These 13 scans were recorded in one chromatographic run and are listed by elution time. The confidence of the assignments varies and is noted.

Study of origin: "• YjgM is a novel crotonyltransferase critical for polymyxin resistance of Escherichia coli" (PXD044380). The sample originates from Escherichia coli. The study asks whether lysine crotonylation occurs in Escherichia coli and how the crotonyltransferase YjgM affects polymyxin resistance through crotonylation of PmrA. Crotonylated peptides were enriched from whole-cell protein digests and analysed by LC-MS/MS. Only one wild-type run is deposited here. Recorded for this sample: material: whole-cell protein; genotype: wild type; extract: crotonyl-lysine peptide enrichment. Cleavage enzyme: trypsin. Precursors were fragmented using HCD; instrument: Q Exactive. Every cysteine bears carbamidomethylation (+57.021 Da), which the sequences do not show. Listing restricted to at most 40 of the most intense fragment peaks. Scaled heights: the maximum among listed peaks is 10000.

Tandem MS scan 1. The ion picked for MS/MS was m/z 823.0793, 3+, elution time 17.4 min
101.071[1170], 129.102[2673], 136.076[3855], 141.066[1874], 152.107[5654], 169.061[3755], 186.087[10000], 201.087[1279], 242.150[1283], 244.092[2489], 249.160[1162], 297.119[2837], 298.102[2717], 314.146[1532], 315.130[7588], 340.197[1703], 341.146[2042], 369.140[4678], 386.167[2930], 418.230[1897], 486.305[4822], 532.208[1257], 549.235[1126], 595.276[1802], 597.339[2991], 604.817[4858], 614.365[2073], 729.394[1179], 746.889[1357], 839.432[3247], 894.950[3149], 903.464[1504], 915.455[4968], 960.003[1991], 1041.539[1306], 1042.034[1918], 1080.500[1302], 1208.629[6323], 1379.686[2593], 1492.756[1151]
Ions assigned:
b_2: 186.087
b_3: 315.130
y_10: 1208.629
y_8: 915.455
y_10++: 604.817
y_4: 486.305
b_4-NH3: 369.140
immonium Y: 136.076
b_2-NH3: 169.061
y_15++: 839.432
y_16-NH3++: 894.950
y_5-NH3: 597.339
b_4: 386.167
b_3-H2O: 297.119
b_3-NH3: 298.102
y_1-H2O: 129.102
y_12: 1379.686
int. NE: 244.092
y_5: 614.365
int. DQP: 341.146
y_17++: 960.003
y_18++ M+1: 1042.034
int. PK(cr)GED: 595.276
int. PNK: 340.197
int. QGQ: 314.146
y_16++: 903.464
y_13++: 746.889
y_18++: 1041.539
int. LQ: 242.150
int. EA: 201.087
b_5-NH3: 532.208
y_6: 729.394
immonium Q: 101.071
y_13: 1492.756
b_5: 549.235
Proposed sequence: ANEAYLQGQLGNPK(cr)GEDQPNKK, very strong, 99%
Theoretical neutral mass: 2466.2139 Da
Protein match: Fructose-bisphosphate aldolase class 2 (fbaA, P0AB72)
Species: Escherichia coli

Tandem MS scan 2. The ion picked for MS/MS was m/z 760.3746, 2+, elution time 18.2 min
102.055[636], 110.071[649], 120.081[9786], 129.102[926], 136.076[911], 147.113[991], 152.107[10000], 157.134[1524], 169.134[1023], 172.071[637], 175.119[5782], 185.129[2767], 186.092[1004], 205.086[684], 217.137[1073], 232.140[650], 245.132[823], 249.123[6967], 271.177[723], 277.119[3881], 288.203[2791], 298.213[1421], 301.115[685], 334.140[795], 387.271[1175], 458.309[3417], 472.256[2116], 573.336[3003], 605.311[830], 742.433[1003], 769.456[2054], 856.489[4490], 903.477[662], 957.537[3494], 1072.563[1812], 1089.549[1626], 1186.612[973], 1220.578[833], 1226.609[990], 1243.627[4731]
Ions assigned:
immonium F: 120.081
a_2: 249.123
y_1: 175.119
y_11: 1243.627
y_7: 856.489
b_2: 277.119
y_8: 957.537
y_4: 458.309
y_5: 573.336
y_2: 288.203
y_6: 769.456
y_9: 1072.563
y_3: 387.271
y_11-NH3: 1226.609
y_10: 1186.612
b_3: 334.140
y_2-NH3: 271.177
int. EGN: 301.115
int. GN: 172.071
immonium E: 102.055
Proposed sequence: FEGNDTSK(cr)DAVLR, very strong, 99%
Theoretical neutral mass: 1518.7314 Da
Protein match: Outer membrane protein assembly factor BamA (bamA, P0A942)
Species: Escherichia coli

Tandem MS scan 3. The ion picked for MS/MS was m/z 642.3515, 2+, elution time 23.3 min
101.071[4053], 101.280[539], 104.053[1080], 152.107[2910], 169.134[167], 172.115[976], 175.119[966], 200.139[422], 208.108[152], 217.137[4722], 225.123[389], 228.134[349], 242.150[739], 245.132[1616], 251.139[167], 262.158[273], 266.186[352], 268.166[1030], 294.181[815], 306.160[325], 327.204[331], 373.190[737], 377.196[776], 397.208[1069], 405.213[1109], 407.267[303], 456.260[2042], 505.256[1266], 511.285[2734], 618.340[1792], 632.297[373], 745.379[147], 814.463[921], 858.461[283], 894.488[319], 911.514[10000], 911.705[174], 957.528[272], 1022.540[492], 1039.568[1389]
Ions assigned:
y_7: 911.514
a_2: 217.137
immonium Q: 101.071
y_7++: 456.260
y_5: 618.340
b_2: 245.132
y_8: 1039.568
y_4: 505.256
immonium M: 104.053
y_1: 175.119
y_6: 814.463
int. PK(cr): 294.181
y_3: 377.196
int. LQ: 242.150
b_3: 373.190
y_8-NH3: 1022.540
int. PK(cr)-CO: 266.186
y_2: 306.160
y_7-NH3: 894.488
int. PK(cr)I: 407.267
Proposed sequence: MLQPK(cr)IQAMR, very strong, 99%
Theoretical neutral mass: 1282.6890 Da
Protein match: Membrane protein insertase YidC (yidC, P65625)
Species: Escherichia coli

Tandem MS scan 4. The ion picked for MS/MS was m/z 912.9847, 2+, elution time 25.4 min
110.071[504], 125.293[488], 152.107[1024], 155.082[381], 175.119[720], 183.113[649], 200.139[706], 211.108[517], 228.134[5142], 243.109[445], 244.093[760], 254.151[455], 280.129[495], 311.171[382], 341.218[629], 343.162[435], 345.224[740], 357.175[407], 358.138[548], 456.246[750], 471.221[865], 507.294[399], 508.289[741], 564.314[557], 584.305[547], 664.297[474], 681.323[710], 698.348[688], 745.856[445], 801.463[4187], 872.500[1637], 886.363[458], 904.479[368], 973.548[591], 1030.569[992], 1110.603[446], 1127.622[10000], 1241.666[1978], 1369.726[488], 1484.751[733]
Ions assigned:
y_10: 1127.622
b_2: 228.134
y_6: 801.463
y_11: 1241.666
y_7: 872.500
y_9: 1030.569
int. NIDQ: 471.221
int. DQ: 244.093
b_4: 456.246
y_4: 508.289
y_3: 345.224
y_13: 1484.751
y_1: 175.119
b_6-NH3: 681.323
a_2: 200.139
b_6: 698.348
b_3: 341.218
y_8: 973.548
y_10++: 564.314
int. DQN: 358.138
b_5: 584.305
b_2-NH3: 211.108
y_12: 1369.726
y_10-NH3: 1110.603
int. QN: 243.109
int. NID: 343.162
int. IDQ: 357.175
int. PG: 155.082
precursor-NH3++: 904.479
Proposed sequence: LNIDQNPGTAPK(cr)YGIR, very strong, 99%
Theoretical neutral mass: 1823.9530 Da
Protein match: Thioredoxin 1 (trxA, P0AA27)
Species: Escherichia coli

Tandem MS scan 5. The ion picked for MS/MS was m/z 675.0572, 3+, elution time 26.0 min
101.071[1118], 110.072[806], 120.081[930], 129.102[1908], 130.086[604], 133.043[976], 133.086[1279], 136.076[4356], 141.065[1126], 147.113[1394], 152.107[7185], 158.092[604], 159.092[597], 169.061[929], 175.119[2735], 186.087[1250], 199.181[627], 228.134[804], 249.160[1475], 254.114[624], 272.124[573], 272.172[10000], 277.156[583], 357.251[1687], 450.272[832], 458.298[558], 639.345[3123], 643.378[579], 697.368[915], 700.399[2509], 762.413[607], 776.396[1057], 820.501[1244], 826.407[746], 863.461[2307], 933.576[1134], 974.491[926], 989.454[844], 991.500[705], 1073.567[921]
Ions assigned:
immonium Y: 136.076
y_7: 700.399
y_8: 863.461
y_1-H2O: 129.102
y_3: 357.251
y_1: 147.113
b_7: 820.501
b_8: 933.576
immonium Q: 101.071
y_9-NH3: 974.491
y_10-NH3: 1073.567
b_4-H2O: 450.272
y_1-NH3: 130.086
y_6: 643.378
y_4: 458.298
Proposed sequence: IEKPK(cr)GVIVQYGGQTPLK, moderate, 65%; alternatively IEK(cr)PKGVIVQYGGQTPLK, very weak, 25%
The doubt is over which residue is modified.
Protein match: Carbamoyl phosphate synthase large chain (carB, P63737)
Species: Escherichia coli

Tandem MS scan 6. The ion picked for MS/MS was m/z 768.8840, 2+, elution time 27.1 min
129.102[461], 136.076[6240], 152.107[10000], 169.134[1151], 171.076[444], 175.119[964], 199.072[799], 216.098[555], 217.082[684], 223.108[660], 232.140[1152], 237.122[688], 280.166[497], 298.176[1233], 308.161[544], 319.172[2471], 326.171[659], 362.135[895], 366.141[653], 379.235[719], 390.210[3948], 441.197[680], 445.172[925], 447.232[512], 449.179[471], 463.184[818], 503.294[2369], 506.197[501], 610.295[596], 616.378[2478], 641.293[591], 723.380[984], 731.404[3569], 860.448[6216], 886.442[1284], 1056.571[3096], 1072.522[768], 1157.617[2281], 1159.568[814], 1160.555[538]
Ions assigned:
immonium Y: 136.076
y_8: 860.448
y_4: 390.210
y_7: 731.404
y_9: 1056.571
y_6: 616.378
y_3: 319.172
y_5: 503.294
y_10: 1157.617
int. TK(cr): 298.176
y_2: 232.140
y_1: 175.119
b_3-H2O: 362.135
b_4-H2O: 463.184
b_2-H2O: 199.072
b_2: 217.082
int. K(cr)ED: 441.197
int. K(cr)E: 326.171
int. K(cr)E-H2O: 308.161
int. TK(cr)-H2O: 280.166
Proposed sequence: ESYTK(cr)EDLLASGR, very strong, 99%
Theoretical neutral mass: 1535.7468 Da
Protein match: 3-hydroxydecanoyl-[acyl-carrier-protein] dehydratase (fabA, P0A6Q4)
Species: Escherichia coli
Probably co-isolated: GASYSWYLYSANR (2+, m/z 769.36): b_3 216.098, y_4 447.232, y_5 610.295, y_6 723.380, y_7 886.442, y_8 1072.522

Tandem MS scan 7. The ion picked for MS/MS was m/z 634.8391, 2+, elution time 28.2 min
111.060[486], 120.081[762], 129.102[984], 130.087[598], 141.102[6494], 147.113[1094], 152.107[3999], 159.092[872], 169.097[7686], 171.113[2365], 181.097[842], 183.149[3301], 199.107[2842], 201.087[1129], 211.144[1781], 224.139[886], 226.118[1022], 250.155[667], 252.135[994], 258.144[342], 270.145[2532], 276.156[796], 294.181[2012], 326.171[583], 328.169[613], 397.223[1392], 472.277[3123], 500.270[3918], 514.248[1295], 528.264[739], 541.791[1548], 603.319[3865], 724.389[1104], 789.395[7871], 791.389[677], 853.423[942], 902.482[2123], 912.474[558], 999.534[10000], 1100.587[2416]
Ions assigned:
y_7: 999.534
y_5: 789.395
b_2: 169.097
a_2: 141.102
y_7++: 500.270
y_4: 603.319
int. PL-CO: 183.149
y_3: 472.277
int. PT: 199.107
b_3: 270.145
y_8: 1100.587
int. PT-CO: 171.113
y_6: 902.482
int. PL: 211.144
y_8-H2O++: 541.791
int. PLW: 397.223
int. WMK(cr): 514.248
int. PLWMK(cr): 724.389
y_1: 147.113
b_3-H2O: 252.135
y_1-H2O: 129.102
int. PLWMK(cr)E: 853.423
immonium W: 159.092
int. PT-H2O: 181.097
y_2: 276.156
int. PLWM: 528.264
int. MK(cr): 328.169
y_1-NH3: 130.087
int. K(cr)E: 326.171
y_2-H2O: 258.144
Proposed sequence: APTPLWMK(cr)EK, very strong, 99%
Theoretical neutral mass: 1267.6635 Da
Protein match: Phenylalanine--tRNA ligase beta subunit (pheT, Q8XE32)
Species: Escherichia coli

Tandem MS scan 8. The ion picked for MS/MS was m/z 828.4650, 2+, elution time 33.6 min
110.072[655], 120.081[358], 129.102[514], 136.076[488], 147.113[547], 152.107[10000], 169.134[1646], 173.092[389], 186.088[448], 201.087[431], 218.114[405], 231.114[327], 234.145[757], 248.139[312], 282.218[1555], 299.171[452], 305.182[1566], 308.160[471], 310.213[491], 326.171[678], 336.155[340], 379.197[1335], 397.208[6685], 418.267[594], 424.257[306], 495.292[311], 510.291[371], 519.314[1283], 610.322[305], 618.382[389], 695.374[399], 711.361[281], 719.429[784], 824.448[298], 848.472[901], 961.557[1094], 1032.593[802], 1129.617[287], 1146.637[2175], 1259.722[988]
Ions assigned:
b_3: 397.208
y_11: 1146.637
y_3: 305.182
int. K(cr)I-CO: 282.218
b_3-H2O: 379.197
y_5: 519.314
y_9: 961.557
y_12: 1259.722
y_8: 848.472
y_10: 1032.593
y_7: 719.429
y_2: 234.145
int. EK(cr): 326.171
y_4: 418.267
y_1: 147.113
y_1-H2O: 129.102
int. K(cr)I: 310.213
int. EK(cr)-H2O: 308.160
int. INA: 299.171
int. NA: 186.088
b_2: 201.087
b_6: 695.374
a_2: 173.092
y_6: 618.382
b_4: 510.291
int. K(cr)INA: 495.292
int. K(cr)IN: 424.257
y_11-NH3: 1129.617
Proposed sequence: AEK(cr)INALETVTIASK, very strong, 99%
Theoretical neutral mass: 1654.9142 Da
Protein match: Large ribosomal subunit protein bL9 (rplI, P0A7R3)
Species: Escherichia coli

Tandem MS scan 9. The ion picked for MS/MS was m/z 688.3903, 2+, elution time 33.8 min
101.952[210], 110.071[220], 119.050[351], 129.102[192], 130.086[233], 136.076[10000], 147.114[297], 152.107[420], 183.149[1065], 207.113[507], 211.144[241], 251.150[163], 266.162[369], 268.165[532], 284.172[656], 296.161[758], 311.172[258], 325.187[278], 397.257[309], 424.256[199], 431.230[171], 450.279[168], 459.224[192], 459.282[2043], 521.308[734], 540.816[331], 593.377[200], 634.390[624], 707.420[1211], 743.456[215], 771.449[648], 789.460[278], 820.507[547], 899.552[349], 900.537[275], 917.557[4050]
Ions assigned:
immonium Y: 136.076
y_7: 917.557
y_7++: 459.282
y_5: 707.420
int. PI-CO: 183.149
b_3: 296.161
int. PINK(cr): 521.308
y_2: 284.172
int. PINK(cr)LH: 771.449
int. PINK(cr)L: 634.390
y_6: 820.507
a_3: 268.165
b_2-H2O: 207.113
y_2-H2O: 266.162
y_8++: 540.816
y_3: 397.257
y_1: 147.114
int. PIN: 325.187
y_7-NH3: 900.537
int. NK(cr): 311.172
int. PI: 211.144
y_1-NH3: 130.086
immonium H: 110.071
y_4: 593.377
int. INK(cr): 424.256
y_1-H2O: 129.102
b_4: 459.224
a_4: 431.230
int. LH: 251.150
Proposed sequence: (pyro)-QLAYPINK(cr)LHK, very strong, 99%
Theoretical neutral mass: 1374.7660 Da
Protein match: Small ribosomal subunit protein bS6 (rpsF, P0A4D1)
Species: Escherichia coli

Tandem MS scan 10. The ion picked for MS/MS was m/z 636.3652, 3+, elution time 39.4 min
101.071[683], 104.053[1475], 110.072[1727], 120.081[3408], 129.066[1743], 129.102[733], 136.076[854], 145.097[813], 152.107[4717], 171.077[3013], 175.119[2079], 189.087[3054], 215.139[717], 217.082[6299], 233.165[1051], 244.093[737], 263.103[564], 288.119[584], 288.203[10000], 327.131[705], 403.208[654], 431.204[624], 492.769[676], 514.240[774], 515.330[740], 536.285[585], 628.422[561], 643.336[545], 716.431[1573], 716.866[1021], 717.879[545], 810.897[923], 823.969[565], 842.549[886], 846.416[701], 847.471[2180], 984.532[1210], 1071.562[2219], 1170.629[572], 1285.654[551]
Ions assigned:
y_2: 288.203
immonium F: 120.081
y_1: 175.119
immonium H: 110.072
a_2: 233.165
immonium Q: 101.071
y_14++: 823.969
y_12++: 717.879
Proposed sequence: FLLVEGVHQK(cr)ALESLR, weak, 55%; alternatively anything else, weak, 45%
Probably co-isolated: TDAGMFDVSHMTIVDLR (3+, m/z 636.64): b_2 217.082, b_3 288.119, y_6 716.431, y_7 847.471, y_8 984.532, y_9 1071.562, y_10 1170.629, y_11 1285.654

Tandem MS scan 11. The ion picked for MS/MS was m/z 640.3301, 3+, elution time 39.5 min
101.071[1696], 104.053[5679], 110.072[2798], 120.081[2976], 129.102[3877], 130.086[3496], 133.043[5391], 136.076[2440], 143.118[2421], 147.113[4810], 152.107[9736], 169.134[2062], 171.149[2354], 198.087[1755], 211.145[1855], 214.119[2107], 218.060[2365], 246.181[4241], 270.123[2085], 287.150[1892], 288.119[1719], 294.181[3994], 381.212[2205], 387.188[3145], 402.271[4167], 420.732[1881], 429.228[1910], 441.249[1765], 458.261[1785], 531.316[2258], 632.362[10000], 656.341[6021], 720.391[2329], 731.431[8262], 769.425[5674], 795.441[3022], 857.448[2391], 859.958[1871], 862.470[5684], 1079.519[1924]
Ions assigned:
y_6: 632.362
y_7: 731.431
b_6: 656.341
y_8: 862.470
immonium M: 104.053
b_7: 769.425
immonium C(cam): 133.043
y_1: 147.113
y_2: 246.181
y_4: 402.271
int. PK(cr): 294.181
y_1-H2O: 129.102
y_1-NH3: 130.086
int. VTEG: 387.188
immonium F: 120.081
int. GC: 218.060
y_5: 531.316
b_3: 381.212
y_10: 1079.519
b_8++: 420.732
int. PK(cr)F: 441.249
int. TEG: 288.119
Proposed sequence: SPK(cr)FGAIAGCMVTEGVVK, very strong, 99%
Theoretical neutral mass: 1917.9692 Da
Protein match: Translation initiation factor IF-2 (infB, P0A706)
Species: Escherichia coli

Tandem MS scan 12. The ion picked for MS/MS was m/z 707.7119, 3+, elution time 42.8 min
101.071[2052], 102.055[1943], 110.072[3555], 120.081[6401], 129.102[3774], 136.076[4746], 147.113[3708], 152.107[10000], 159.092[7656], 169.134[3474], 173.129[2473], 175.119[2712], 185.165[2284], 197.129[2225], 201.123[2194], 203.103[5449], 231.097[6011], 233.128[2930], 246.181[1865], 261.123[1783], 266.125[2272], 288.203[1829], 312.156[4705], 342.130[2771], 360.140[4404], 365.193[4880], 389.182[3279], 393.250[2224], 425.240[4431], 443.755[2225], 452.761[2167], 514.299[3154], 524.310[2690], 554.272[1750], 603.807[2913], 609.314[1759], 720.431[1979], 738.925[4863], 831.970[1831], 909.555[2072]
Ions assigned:
immonium W: 159.092
b_2: 231.097
a_2: 203.103
y_12++: 738.925
b_3: 360.140
y_4: 514.299
b_3-H2O: 342.130
y_1: 175.119
y_7: 909.555
immonium E: 102.055
y_13++: 831.970
y_2: 288.203
Proposed sequence: TEEVWPEDLLAKK(cr)PELR, weak, 55%; alternatively TEEVWPEDLLAK(cr)KPELR, weak, 45%
The doubt is over which residue is modified.
Protein match: Periplasmic nitrate reductase (napA, P33937)
Species: Escherichia coli

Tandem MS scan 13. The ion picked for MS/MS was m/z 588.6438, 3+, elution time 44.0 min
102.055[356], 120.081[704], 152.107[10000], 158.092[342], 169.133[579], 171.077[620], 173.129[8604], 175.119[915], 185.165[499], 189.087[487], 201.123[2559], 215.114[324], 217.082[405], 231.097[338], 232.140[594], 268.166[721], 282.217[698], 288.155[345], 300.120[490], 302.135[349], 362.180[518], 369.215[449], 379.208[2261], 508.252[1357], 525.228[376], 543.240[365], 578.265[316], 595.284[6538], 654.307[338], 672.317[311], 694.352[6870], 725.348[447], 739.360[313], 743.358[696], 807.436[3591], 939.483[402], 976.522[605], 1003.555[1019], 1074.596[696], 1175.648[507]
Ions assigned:
a_2: 173.129
y_6: 694.352
y_5: 595.284
y_7: 807.436
b_2: 201.123
y_3: 379.208
y_4: 508.252
y_8: 1003.555
y_1: 175.119
int. AK(cr): 268.166
immonium F: 120.081
b_8-H2O: 743.358
y_9: 1074.596
int. ST-H2O: 171.077
y_2: 232.140
y_3-NH3: 362.180
y_10: 1175.648
int. ST: 189.087
int. TAK(cr): 369.215
int. SE: 217.082
b_9-H2O: 939.483
immonium E: 102.055
int. TEA: 302.135
b_3: 288.155
y_1-NH3: 158.092
int. TE: 231.097
y_2-NH3: 215.114
b_7-H2O: 672.317
Proposed sequence: SLSTEATAK(cr)IVSEFGR, very strong, 99%
Theoretical neutral mass: 1762.9101 Da
Protein match: Small ribosomal subunit protein uS15 (rpsO, Q8X9M2)
Species: Escherichia coli